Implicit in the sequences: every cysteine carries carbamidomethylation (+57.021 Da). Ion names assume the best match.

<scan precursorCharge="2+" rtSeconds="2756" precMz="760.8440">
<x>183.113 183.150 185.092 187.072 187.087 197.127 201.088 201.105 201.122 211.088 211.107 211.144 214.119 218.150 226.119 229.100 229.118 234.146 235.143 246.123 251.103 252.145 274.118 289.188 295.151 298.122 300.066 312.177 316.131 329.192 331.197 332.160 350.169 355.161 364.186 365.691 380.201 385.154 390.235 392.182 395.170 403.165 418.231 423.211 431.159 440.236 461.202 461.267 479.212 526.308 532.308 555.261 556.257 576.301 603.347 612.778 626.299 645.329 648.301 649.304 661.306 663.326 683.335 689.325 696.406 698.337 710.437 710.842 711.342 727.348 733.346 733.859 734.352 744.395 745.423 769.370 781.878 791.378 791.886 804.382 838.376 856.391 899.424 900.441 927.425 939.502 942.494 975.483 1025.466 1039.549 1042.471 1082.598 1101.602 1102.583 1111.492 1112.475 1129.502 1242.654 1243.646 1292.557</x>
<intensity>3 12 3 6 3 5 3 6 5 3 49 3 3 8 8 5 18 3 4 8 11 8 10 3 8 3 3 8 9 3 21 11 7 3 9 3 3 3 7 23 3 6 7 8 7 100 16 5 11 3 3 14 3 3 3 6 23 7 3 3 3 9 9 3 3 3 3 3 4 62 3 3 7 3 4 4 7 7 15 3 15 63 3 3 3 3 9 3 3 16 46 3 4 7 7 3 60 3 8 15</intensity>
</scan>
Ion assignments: 187.072: internal AD | 201.122: a2 | 211.107: b2-H2O | 229.118: b2 | 246.123: internal SW-CO | 251.103: internal YS | 274.118: internal SW | 295.151: y2-NH3 | 312.177: y2 | 316.131: internal WE | 332.160: internal VYS-H2O | 350.169: internal VYS | 364.186: a3 | 392.182: b3 | 423.211: y4-NH3 | 440.236: y4 | 461.202: b4-H2O | 479.212: b4 | 555.261: y5 | 626.299: y6 | 727.348: y7 | 838.376: y8-H2O | 856.391: y8 | 1042.471: y9 | 1111.492: y10-H2O | 1112.475: y10-NH3 | 1129.502: y10 | 1292.557: y11
Putative peptide: [Acetyl]-SVYSWETADGAHR [0.99]
Theoretical neutral mass: 1519.6692 Da
Precursor mass error: +2.8 ppm
Bond coverage: 9 of 12
Protein's organism: Leishmania mexicana
Stretches of unproven order: S1-V2, G10-A11, H12-R13

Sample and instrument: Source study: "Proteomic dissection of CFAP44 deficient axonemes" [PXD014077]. organism=Leishmania mexicana MHOM/GT/2001/U1103. Experimental condition: strain: MHOM/GT/2001/U1103 Cas9 T7; material: flagellar skeletons (axonemes) of promastigotes; genotype: parental (Cas9 T7); extract: detergent- and salt-insoluble flagellar skeleton fraction. Protease used: trypsin. How were the spectra acquired? On Q Exactive, using HCD.